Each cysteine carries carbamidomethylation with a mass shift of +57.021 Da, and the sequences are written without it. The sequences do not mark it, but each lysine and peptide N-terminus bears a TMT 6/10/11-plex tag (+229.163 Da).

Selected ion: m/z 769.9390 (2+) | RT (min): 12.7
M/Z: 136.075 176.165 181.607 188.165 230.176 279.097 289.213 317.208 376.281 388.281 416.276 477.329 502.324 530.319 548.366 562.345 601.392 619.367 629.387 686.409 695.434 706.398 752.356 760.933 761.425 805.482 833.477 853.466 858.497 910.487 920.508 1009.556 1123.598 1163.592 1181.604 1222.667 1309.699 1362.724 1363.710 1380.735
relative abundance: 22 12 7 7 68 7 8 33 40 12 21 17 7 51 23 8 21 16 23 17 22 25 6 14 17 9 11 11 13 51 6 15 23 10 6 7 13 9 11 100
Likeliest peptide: SVNVGFSGGEK
Certainty: almost certain
Precursor mass error: +8.3 ppm | Source protein: Probable ATP-dependent transporter SufC (sufC, P77499) | Protein's organism: Escherichia coli | Precursor neutral mass: 1537.863 Da
Fragment annotation: [(289.213, "a1"), (317.208, "b1"), (376.281, "y1"), (388.281, "a2"), (416.276, "b2"), (502.324, "a3"), (530.319, "b3"), (562.345, "y3"), (601.392, "a4"), (619.367, "y4"), (629.387, "b4"), (686.409, "b5"), (706.398, "y5"), (760.933, "prec-H2O++"), (761.425, "prec-NH3++"), (805.482, "a6"), (833.477, "b6"), (853.466, "y6"), (910.487, "y7"), (920.508, "b7"), (1009.556, "y8"), (1123.598, "y9"), (1163.592, "b10"), (1222.667, "y10")]

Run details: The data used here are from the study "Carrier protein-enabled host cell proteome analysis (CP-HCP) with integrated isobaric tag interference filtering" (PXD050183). Origin (species): Escherichia coli. The study tests how a high-abundance recombinant protein (BSA) interferes with quantification of E. coli host cell proteins in TMT-multiplexed carrier-proteome experiments. It compares MS2 and MS3 (SPS with real-time search) acquisition methods and introduces an interference detection channel to flag co-isolation and co-fragmentation. Conditions of this sample: strain: DH5-alpha; material: cell lysate digest; medium: LB broth. Digestion was done with trypsin. Which instrument and fragmentation? Orbitrap Fusion and HCD.